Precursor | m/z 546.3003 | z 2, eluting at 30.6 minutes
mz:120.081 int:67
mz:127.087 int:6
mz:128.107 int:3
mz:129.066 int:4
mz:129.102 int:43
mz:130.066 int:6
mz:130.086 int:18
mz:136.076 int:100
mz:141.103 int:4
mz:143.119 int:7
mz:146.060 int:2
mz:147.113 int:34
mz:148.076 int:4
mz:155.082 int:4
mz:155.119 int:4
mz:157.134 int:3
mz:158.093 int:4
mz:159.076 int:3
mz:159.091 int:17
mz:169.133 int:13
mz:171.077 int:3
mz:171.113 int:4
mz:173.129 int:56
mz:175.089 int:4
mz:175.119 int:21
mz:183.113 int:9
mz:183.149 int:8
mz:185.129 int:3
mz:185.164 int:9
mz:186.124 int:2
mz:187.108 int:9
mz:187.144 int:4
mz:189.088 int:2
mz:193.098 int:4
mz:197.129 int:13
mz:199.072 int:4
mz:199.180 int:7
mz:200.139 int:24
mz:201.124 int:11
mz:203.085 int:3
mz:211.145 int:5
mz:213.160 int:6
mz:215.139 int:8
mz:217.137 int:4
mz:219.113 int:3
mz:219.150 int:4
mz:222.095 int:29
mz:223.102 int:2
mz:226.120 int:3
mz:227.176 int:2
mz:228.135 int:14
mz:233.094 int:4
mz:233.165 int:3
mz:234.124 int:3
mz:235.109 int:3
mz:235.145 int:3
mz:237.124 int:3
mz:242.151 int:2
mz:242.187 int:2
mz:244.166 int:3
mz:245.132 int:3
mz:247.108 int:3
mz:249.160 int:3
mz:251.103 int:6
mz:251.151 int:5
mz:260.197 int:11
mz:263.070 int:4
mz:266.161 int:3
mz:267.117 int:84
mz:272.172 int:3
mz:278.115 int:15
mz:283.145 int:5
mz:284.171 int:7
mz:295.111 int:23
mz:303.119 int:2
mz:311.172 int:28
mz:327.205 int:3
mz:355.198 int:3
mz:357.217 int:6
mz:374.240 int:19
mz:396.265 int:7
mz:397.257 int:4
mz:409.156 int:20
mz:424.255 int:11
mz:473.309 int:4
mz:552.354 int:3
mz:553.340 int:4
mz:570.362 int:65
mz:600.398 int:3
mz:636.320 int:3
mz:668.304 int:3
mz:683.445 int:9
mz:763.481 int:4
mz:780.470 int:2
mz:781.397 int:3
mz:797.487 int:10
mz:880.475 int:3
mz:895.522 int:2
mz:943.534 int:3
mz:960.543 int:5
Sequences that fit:
  MYNIPVNLK (confident)
Matched intensity: 48%
Bond coverage: 8 of 8
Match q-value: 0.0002
Order taken from the database: none
Identified fragments: 129.102 -> y1-H2O; 130.086 -> y1-NH3; 136.076 -> Y immonium; 147.113 -> y1; 242.187 -> y2-H2O; 260.197 -> y2; 267.117 -> a2; 295.111 -> b2; 311.172 -> internal PVN; 327.205 -> internal VNL; 357.217 -> y3-NH3; 374.240 -> y3; 409.156 -> b3; 424.255 -> internal NIPV; 473.309 -> y4; 553.340 -> y5-NH3; 570.362 -> y5; 683.445 -> y6; 797.487 -> y7; 943.534 -> y8-NH3; 960.543 -> y8

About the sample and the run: The digestion used trypsin. Setup: Q Exactive HF, HCD.